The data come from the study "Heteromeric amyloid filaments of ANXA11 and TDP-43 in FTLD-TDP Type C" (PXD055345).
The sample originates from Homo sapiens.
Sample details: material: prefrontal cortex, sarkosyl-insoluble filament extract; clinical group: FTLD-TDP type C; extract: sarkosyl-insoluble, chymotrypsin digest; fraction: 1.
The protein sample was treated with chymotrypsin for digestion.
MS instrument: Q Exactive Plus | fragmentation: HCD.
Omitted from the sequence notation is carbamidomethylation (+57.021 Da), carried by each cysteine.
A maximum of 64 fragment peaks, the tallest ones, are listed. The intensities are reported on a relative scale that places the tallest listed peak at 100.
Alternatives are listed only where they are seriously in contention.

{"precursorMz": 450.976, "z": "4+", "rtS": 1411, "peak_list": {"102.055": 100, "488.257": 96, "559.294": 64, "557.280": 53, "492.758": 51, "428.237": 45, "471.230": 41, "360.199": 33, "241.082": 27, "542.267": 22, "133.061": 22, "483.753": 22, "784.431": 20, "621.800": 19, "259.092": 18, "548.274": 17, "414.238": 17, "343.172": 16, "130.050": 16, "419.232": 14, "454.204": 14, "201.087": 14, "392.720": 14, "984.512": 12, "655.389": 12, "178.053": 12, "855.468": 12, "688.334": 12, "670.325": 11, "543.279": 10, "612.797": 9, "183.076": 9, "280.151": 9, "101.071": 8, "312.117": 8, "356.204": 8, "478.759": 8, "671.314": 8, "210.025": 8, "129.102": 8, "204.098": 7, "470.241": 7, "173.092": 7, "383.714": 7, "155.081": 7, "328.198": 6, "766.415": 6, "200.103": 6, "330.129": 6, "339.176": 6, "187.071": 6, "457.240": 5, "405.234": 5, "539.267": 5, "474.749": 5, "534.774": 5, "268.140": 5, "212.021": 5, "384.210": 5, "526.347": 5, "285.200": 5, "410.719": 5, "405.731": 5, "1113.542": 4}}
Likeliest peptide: KRQLEEAEEEAQRAN
Match confidence: almost certain, 99%
Alternatives: nothing close
PTMs: none
Monoisotopic mass: 1799.8762 Da
Matched intensity: 85%
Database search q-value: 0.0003
Source protein: Myosin-9 (MYH9, P35579)
Protein positions: 1876-1890
Peptide ends: one end was not made by the enzyme
Order not fixed by the main ion series: K1-R2, Q3-L4
Assigned peaks:
| m/z | ion |
|---|---|
| 101.071 | imm Q |
| 102.055 | imm E |
| 133.061 | y1 |
| 173.092 | internal EA-CO |
| 183.076 | internal EA-H2O |
| 187.071 | y2-NH3 |
| 200.103 | internal AQ |
| 201.087 | internal EA |
| 204.098 | y2 |
| 241.082 | internal EE-H2O |
| 259.092 | internal EE |
| 280.151 | y5(2+) |
| 285.200 | b2 |
| 312.117 | internal EEA-H2O |
| 328.198 | b5(2+) |
| 330.129 | internal EEA |
| 343.172 | y3-NH3 |
| 356.204 | internal AQR |
| 360.199 | y3 |
| 383.714 | b6-H2O(2+) |
| 384.210 | b6-NH3(2+) |
| 392.720 | b6(2+) |
| 419.232 | b7-H2O(2+) |
| 428.237 | b7(2+) |
| 471.230 | y4-NH3 |
| 483.753 | b8-H2O(2+) |
| 488.257 | y4 |
| 492.758 | b8(2+) |
| 526.347 | b4 |
| 542.267 | y5-NH3 |
| 548.274 | b9-H2O(2+) |
| 557.280 | b9(2+) |
| 559.294 | y5 |
| 612.797 | b10-H2O(2+) |
| 621.800 | b10(2+) |
| 655.389 | b5 |
| 670.325 | y6-H2O |
| 671.314 | y6-NH3 |
| 688.334 | y6 |
| 766.415 | b6-H2O |
| 784.431 | b6 |
| 855.468 | b7 |
| 984.512 | b8 |